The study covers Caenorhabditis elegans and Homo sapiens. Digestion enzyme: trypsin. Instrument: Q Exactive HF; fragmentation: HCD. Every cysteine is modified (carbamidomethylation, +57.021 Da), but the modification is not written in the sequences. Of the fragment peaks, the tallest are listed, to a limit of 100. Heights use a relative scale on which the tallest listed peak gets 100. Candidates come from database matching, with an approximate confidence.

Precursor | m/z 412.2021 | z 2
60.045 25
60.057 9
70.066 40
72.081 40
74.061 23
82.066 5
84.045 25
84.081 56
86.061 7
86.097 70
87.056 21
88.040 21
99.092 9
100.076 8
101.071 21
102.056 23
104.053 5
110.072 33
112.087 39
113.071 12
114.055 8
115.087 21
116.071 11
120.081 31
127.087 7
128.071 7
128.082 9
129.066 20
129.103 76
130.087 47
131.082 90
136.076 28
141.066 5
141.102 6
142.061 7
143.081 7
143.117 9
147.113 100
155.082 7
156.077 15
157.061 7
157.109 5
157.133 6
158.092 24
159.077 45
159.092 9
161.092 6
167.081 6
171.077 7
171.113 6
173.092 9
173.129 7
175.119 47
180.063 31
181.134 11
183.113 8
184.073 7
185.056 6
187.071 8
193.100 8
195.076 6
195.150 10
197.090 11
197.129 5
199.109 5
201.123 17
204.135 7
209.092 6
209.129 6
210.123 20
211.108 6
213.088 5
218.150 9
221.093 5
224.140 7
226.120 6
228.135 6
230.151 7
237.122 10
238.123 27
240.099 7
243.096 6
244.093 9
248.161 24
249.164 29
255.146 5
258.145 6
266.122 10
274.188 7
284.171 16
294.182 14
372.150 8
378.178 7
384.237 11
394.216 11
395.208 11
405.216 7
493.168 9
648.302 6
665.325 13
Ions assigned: 147.113 [y1] | 131.082 [a2] | 129.103 [y1-H2O] | 84.081 [imm(K-NH3)] | 130.087 [y1-NH3] | 159.077 [b2] | 120.081 [imm(F)] | 84.045 [imm(E-H2O)] | 60.045 [a1] | 102.056 [imm(E)] | 101.071 [imm(Q)] | 87.056 [imm(N)] | 294.182 [y2] | 665.325 [y5] | 372.150 [int. NEQ] | 405.216 [y3-NH3] | 648.302 [y5-NH3] | 141.066 [b2-H2O]
Best hit: SANEQFK
How sure: low
Neutral mass: 822.390 Da